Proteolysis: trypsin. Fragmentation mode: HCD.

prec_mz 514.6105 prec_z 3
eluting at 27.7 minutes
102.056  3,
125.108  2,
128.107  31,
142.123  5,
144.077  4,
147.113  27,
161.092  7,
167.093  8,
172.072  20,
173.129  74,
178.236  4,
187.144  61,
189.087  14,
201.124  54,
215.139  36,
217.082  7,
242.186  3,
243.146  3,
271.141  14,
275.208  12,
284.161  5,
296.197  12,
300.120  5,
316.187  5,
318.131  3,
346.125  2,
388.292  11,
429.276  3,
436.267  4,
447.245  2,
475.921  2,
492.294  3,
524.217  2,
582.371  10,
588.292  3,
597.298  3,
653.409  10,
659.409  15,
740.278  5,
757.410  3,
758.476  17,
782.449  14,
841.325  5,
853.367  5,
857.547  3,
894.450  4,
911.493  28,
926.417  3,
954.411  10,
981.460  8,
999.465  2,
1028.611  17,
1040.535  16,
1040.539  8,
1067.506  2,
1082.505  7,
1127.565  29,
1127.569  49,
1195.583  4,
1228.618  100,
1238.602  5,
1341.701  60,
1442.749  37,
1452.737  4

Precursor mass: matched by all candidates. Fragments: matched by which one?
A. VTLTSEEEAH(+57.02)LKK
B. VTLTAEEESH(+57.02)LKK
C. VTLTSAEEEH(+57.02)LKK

A, namely VTLTSEEEAH(+57.02)LKK. b and y ions matched to peaks: 13 for A, 9 for B and 10 for C.

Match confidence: 0.90
Fragment ions:
- immonium E, 102.056
- y1, 147.113
- TS-CO internal, 161.092
- a2, 173.129
- TL-CO internal, 187.144
- TS internal, 189.087
- b2, 201.124
- TL internal, 215.139
- SE internal, 217.082
- LK internal, 242.186
- y2, 275.208
- b3-H2O, 296.197
- TSE-H2O internal, 300.120
- TLT internal, 316.187
- TSE internal, 318.131
- SEE internal, 346.125
- y3, 388.292
- H(+57.02)LK internal, 436.267
- y7-H2O^2, 447.245
- y4, 582.371
- y5, 653.409
- y6, 782.449
- y7, 911.493
- y8, 1040.539
- y9, 1127.569
- y10, 1228.618
- y11, 1341.701
- y12, 1442.749